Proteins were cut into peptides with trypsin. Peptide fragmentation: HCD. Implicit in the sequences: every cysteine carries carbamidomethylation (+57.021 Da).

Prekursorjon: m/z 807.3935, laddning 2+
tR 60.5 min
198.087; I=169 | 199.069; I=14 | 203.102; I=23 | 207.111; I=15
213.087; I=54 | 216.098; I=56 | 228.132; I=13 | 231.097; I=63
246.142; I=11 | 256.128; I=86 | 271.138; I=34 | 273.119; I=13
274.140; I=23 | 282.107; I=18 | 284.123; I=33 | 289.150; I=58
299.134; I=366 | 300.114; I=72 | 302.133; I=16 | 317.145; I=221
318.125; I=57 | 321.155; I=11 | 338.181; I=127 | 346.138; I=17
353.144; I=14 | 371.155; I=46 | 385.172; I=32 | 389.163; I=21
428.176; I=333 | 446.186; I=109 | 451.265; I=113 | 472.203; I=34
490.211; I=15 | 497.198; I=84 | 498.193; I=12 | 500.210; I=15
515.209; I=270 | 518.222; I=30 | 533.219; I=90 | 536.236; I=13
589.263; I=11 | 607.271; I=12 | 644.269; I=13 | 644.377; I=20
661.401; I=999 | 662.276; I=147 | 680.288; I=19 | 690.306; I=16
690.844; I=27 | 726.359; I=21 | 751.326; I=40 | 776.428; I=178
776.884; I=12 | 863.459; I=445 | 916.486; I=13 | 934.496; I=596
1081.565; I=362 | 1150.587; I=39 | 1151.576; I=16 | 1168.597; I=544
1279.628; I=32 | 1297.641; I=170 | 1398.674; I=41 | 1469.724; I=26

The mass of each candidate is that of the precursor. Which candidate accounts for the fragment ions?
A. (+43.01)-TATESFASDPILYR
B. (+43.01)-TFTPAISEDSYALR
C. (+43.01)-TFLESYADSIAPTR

The answer is (+43.01)-TATESFASDPILYR, option A. Compare the matched b and y ions: 16 for A, 1 for B and 2 for C.

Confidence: 99%
Identified fragments: y2 = 338.181, y3 = 451.265, y5 = 661.401, y6 = 776.428, y7 = 863.459, y8 = 934.496, y9 = 1081.565, y10 = 1168.597, y11 = 1297.641, y13 = 1469.724, b2 = 216.098, b3 = 317.145, b4 = 446.186, b5 = 533.219, b6 = 680.288, b7 = 751.326, y2-NH3 = 321.155, y5-NH3 = 644.377, y8-H2O = 916.486, y10-H2O = 1150.587, y10-NH3 = 1151.576, y11-H2O = 1279.628, y12-H2O^2 = 690.844, y13-H2O^2 = 726.359, b2-H2O = 198.087, b3-H2O = 299.134, b4-H2O = 428.176, b5-H2O = 515.209, b6-H2O = 662.276, a3 = 289.150, internal-TE-CO = 203.102, internal-DP = 213.087, internal-TE = 231.097, internal-ATE-H2O = 284.123, internal-ATE = 302.133, internal-ASDP = 371.155, internal-ATES = 389.163